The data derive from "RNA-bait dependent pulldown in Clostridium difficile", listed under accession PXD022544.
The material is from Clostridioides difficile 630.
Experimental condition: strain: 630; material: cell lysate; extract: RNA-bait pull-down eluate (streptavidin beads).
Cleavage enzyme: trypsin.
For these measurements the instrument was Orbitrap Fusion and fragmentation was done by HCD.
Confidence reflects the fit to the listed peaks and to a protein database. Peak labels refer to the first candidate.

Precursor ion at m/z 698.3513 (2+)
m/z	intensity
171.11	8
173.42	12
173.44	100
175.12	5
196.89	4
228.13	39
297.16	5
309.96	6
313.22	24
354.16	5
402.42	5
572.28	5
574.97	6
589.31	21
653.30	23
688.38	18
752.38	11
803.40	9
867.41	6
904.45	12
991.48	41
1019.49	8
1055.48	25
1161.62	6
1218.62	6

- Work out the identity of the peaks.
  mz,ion
171.11,b2
175.12,y1
228.13,b3
589.31,y5-CH4SO
653.30,y5
688.38,y6-CH4SO
752.38,y6
803.40,y7-CH4SO
867.41,y7
904.45,y8-CH4SO
991.48,y9-CH4SO
1055.48,y9

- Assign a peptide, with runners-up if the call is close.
  LGGISTDVPM(+15.99)SFR
Conf.: firm

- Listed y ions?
  y1, y5, y6, y7 and y9.